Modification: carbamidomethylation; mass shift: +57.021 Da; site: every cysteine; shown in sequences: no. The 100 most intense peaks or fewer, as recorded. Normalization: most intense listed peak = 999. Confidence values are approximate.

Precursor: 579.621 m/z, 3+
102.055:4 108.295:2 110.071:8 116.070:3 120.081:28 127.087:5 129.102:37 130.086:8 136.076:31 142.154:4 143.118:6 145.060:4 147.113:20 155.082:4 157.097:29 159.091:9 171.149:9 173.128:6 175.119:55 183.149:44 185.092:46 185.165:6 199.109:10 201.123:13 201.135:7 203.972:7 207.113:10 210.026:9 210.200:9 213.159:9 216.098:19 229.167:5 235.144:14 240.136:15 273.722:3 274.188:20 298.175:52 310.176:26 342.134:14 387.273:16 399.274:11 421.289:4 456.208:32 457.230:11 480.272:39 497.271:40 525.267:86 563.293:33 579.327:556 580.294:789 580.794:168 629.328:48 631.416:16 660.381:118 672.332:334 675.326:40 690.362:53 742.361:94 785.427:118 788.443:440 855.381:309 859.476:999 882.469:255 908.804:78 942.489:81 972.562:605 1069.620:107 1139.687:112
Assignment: [Formyl]-KPGSVDQDPIFSQYK
Certainty: 85%
Other contenders: none
Modifications: formylation on the N-terminus
Molecular formula: C78H117N19O26
Calculated monoisotopic mass: 1735.8417 Da
Backbone bonds with an ion: 9 of 14
Protein match: Chlorophyll a-b binding protein, chloroplastic (LhcI-5, Q75VY6)
Protein positions: 134-148
Neutral mass: 1735.841 Da
Annotated peaks: 120.081 imm. F, 129.102 a1, 130.086 y1-NH3, 136.076 imm. Y, 147.113 y1, 157.097 b1, 240.136 b5-H2O++, 310.176 y2, 456.208 internal PGSVD, 497.271 b5, 525.267 y4, 672.332 y5, 742.361 y13++, 785.427 y6, 855.381 b8, 882.469 y7

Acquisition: The origin of the sample is Chlamydomonas reinhardtii. The study examines how UV-B exposure changes the proteome of the green alga Chlamydomonas reinhardtii, with attention to photoprotection and light-harvesting complex proteins. Cells were exposed to UV-B or kept under a UV-B-blocking filter, both under dim white light, for 16 h, in three biological replicates each. Recorded for this sample: material: cells, membrane-enriched pellet; treatment: control (UV-B blocked); time: 16 h; medium: High Salt Medium. The digesting enzyme was trypsin. The measurements were made on Q Exactive HF.